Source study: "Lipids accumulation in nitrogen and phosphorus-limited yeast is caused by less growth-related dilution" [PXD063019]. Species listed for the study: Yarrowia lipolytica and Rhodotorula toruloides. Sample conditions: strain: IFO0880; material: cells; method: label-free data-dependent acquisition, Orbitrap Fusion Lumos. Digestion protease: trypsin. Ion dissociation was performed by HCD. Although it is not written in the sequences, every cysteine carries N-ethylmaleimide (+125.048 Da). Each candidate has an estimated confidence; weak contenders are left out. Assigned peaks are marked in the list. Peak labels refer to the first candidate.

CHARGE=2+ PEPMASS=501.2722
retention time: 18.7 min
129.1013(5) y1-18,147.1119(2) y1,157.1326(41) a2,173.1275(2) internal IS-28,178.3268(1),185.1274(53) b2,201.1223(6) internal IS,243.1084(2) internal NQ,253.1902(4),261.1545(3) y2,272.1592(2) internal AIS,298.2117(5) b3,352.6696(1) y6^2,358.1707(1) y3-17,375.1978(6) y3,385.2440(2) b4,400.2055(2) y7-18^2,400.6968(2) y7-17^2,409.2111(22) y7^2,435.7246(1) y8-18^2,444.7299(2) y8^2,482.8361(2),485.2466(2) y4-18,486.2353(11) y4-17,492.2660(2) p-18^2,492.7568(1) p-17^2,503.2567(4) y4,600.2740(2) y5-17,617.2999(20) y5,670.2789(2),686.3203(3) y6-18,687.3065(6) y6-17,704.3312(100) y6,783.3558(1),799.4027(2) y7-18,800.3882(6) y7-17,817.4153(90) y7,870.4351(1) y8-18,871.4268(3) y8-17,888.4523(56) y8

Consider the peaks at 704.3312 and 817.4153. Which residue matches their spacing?
The difference is 113.0841, which corresponds to leucine or isoleucine (L/I), residue mass 113.0841.

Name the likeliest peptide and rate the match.
IAISNQNNK
Confidence: 99%

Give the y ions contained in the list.
y1, y2, y3, y4, y5, y6, y7 and y8.

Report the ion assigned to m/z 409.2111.
m/z 409.2111: y7^2, the last 7 residues (ISNQNNK), charge 2+.

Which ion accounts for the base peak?
The peak at m/z 704.3312 is the ion y6, which here means the last 6 residues (SNQNNK), charge 1+.